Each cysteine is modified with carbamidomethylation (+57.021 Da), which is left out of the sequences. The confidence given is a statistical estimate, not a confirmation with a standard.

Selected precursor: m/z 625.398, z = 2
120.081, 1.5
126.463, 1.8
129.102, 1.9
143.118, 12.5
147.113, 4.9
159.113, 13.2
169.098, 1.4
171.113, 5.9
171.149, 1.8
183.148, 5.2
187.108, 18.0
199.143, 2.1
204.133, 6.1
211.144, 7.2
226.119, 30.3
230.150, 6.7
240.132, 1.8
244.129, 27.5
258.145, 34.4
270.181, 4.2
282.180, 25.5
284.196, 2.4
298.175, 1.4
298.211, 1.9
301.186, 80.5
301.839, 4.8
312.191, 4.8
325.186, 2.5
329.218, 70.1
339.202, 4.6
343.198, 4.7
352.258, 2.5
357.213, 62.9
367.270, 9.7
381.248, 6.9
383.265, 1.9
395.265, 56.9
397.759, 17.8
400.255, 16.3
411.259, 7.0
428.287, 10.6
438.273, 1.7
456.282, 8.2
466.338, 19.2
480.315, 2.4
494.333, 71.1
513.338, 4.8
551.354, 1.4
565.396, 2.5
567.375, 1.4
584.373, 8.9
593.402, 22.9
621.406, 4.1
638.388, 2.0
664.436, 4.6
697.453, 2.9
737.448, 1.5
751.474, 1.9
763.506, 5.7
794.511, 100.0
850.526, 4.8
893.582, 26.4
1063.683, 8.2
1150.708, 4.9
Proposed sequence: VSGIVPLALVPGK
Posterior probability: 99%
Mods: none
Elemental formula: C59H104N14O15
Theoretical neutral mass: 1248.7806 Da
Share of listed intensity explained: 86%
Backbone bonds with an ion: 12 of 12
Neutral mass: 1248.781 Da
Residues whose order the peaks leave open: none
Peak labels:
120.081, 1.5 (?)
126.463, 1.8 (?)
129.102, 1.9 (y1-H2O)
143.118, 12.5 (int(GI-CO))
147.113, 4.9 (y1)
159.113, 13.2 (a2)
169.098, 1.4 (b2-H2O)
171.113, 5.9 (int(GI))
171.149, 1.8 (?)
183.148, 5.2 (int(PL-CO))
187.108, 18.0 (b2)
199.143, 2.1 (?)
204.133, 6.1 (y2)
211.144, 7.2 (int(PL))
226.119, 30.3 (b3-H2O)
230.150, 6.7 (?)
240.132, 1.8 (int(SGI-H2O))
244.129, 27.5 (b3)
258.145, 34.4 (int(SGI))
270.181, 4.2 (int(GIV))
282.180, 25.5 (int(PLA))
284.196, 2.4 (int(ALV))
298.175, 1.4 (?)
298.211, 1.9 (int(LAL))
301.186, 80.5 (y3)
301.839, 4.8 (?)
312.191, 4.8 (?)
325.186, 2.5 (?)
329.218, 70.1 (a4)
339.202, 4.6 (b4-H2O)
343.198, 4.7 (?)
352.258, 2.5 (?)
357.213, 62.9 (b4)
367.270, 9.7 (?)
381.248, 6.9 (int(VPLA))
383.265, 1.9 (?)
395.265, 56.9 (int(PLAL))
397.759, 17.8 (y8++)
400.255, 16.3 (y4)
411.259, 7.0 (?)
428.287, 10.6 (a5)
438.273, 1.7 (b5-H2O)
456.282, 8.2 (b5)
466.338, 19.2 (?)
480.315, 2.4 (?)
494.333, 71.1 (int(PLALV))
513.338, 4.8 (y5)
551.354, 1.4 (?)
565.396, 2.5 (?)
567.375, 1.4 (?)
584.373, 8.9 (y6)
593.402, 22.9 (?)
621.406, 4.1 (?)
638.388, 2.0 (?)
664.436, 4.6 (?)
697.453, 2.9 (y7)
737.448, 1.5 (b8)
751.474, 1.9 (?)
763.506, 5.7 (?)
794.511, 100.0 (y8)
850.526, 4.8 (b9)
893.582, 26.4 (y9)
1063.683, 8.2 (y11)
1150.708, 4.9 (y12)

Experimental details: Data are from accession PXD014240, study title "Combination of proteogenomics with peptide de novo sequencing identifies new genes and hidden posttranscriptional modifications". The origin of the sample is Sordaria macrospora. Digestion enzyme: trypsin.